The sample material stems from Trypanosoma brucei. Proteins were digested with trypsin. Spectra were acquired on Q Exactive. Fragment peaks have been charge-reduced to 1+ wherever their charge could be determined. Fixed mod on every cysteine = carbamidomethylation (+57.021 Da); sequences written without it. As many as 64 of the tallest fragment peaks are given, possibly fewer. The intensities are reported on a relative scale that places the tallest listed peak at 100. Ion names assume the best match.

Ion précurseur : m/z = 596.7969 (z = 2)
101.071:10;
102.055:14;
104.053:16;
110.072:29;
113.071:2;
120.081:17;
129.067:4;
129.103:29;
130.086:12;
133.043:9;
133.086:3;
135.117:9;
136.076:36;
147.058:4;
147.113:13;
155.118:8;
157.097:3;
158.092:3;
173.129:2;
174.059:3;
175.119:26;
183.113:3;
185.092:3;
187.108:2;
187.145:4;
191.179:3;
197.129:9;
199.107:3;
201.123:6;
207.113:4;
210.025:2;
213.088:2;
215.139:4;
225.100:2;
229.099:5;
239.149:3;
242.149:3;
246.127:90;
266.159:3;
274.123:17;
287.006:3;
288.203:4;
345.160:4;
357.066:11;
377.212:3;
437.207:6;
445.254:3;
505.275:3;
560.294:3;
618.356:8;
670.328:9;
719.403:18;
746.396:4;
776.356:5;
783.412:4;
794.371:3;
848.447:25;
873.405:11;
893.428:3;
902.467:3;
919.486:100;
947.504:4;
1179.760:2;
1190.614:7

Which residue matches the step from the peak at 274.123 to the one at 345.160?
Spacing 71.037 -> alanine (A), residue mass 71.037.

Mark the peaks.
175.119 y1 +R, 377.212 y3 +TT, 505.275 y4 +Q, 618.356 y5 +L, 719.403 y6 +T, 848.447 y7 +E, 919.486 y8 +A, 274.123 b2 +CI, 345.160 b3 +A, 158.092 y1-NH3, 902.467 y8-NH3, 670.328 b6-H2O, 133.043 a1, 246.127 a2, 187.145 int(TL-CO), 197.129 int(TL-H2O), 215.139 int(TL), 242.149 int(LQ), 101.071 imm Q, 102.055 imm E

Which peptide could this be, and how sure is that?
1. CIAETLQTTR - 0.90